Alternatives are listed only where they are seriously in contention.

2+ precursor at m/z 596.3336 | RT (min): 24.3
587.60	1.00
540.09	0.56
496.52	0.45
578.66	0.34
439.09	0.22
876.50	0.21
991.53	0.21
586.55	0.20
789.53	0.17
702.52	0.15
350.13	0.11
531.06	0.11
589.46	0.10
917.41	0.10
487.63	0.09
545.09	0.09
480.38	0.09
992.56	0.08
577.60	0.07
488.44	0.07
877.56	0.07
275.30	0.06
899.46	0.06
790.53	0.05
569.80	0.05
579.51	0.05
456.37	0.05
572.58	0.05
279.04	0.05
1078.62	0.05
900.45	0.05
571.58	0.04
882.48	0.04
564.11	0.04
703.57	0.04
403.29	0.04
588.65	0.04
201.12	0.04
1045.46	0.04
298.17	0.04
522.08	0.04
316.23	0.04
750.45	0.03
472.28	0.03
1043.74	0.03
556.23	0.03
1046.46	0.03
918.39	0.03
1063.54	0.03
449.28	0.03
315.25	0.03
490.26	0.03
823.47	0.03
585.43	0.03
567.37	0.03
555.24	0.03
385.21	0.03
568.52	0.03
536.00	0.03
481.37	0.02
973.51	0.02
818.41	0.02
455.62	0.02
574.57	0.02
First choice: LSDSSLTNVKK (very strong)
Modifications: none | Error: +1.7 ppm | Matched intensity: 67% | Bonds covered: 9 of 10 | Cleavage: one end was not made by the enzyme | Residues the ladder does not order: T7-N8
Fragment assignments:
- b2, 201.12
- y2, 275.30
- b3-H2O, 298.17
- b3, 316.23
- b4-H2O, 385.21
- b4, 403.29
- y8 2+, 439.09
- b5-H2O, 472.28
- b5, 490.26
- y9 2+, 496.52
- y10-H2O 2+, 531.06
- y10 2+, 540.09
- b6-H2O, 585.43
- precursor-H2O 2+, 587.60
- y5, 589.46
- y6, 702.52
- y6 iso1, 703.57
- y7, 789.53
- b8, 818.41
- y8, 876.50
- y8 iso1, 877.56
- b9-H2O, 899.46
- b9, 917.41
- b9 iso1, 918.39
- y9-H2O, 973.51
- y9, 991.53
- y9 iso1, 992.56
- b10, 1045.46
- b10 iso1, 1046.46
- y10, 1078.62

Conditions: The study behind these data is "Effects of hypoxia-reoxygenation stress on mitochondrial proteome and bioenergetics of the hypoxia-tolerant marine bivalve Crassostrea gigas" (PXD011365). The sample is from Magallana gigas. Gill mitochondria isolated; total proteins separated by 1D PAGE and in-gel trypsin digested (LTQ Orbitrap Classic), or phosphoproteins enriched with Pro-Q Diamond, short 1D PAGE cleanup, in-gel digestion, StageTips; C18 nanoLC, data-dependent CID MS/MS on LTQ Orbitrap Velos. The sample: material: gill mitochondria. The digesting enzyme was trypsin. Fragmented by CID. MS2 resolution: low (0.5 m/z tolerance).